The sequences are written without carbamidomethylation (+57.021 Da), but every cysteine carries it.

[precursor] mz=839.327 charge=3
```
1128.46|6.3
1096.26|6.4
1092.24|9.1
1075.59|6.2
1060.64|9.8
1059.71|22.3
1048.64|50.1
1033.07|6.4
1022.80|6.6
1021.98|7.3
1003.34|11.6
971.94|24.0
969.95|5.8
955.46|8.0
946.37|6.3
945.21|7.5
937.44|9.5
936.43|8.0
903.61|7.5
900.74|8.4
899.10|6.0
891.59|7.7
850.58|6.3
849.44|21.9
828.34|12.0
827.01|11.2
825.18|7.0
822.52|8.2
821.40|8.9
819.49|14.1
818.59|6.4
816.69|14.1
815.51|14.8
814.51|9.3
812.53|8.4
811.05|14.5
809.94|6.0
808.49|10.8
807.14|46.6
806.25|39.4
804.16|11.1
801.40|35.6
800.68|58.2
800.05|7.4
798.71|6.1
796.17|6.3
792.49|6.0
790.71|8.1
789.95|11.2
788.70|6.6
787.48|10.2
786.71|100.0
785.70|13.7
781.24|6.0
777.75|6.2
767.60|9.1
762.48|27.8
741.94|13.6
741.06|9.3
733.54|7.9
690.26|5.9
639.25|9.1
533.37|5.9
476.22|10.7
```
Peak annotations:
mz,ion
786.71,y13 2+
807.14,prec-H3PO4 3+
971.94,b17-H3PO4 2+
849.44,y7
741.94,b13-H3PO4 2+
804.16,a7
476.22,y4
639.25,y5
1092.24,b9
936.43,y8
891.59,y15 2+
945.21,b8
850.58,y7 13C
533.37,y9 2+
Best match: [+42.0106]-AS[+79.9663]GDDS[+79.9663]PIFEDDESPLYSLEK
Est. probability: 0.85
Mods: acetylation on the N-terminus, phosphorylation on S2 and phosphorylation on S6 | Chemical formula: C102H152N22O48P2 | Calculated monoisotopic mass: 2514.9605 Da | Matched intensity: 32% | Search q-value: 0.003 | Protein match: Fas apoptotic inhibitory molecule 1 (Faim, D3Z3C1) | Species: Mus musculus | Neutral mass: 2514.959 Da | Stretches of unproven order: A1-S6, P7-I8, E10-D12, P15-L16, S18-K21

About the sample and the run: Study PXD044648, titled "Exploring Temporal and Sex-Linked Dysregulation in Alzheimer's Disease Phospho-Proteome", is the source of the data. The origin of the sample is Mus musculus. Global hippocampal phosphoproteome profiling of the 5XFAD familial Alzheimer's disease mouse model versus wild-type mice across three ages (three, six and nine months) with equal numbers of males and females. These runs belong to the nine-month time point. Conditions of this sample: material: hippocampus; time: 9 months of age; extract: TiO2-enriched phosphopeptides. Proteins were subjected to digestion with trypsin. MS2 spectra: CID, acquired on LTQ Orbitrap Elite. Fragment masses are of low resolution, good to about 0.5 m/z.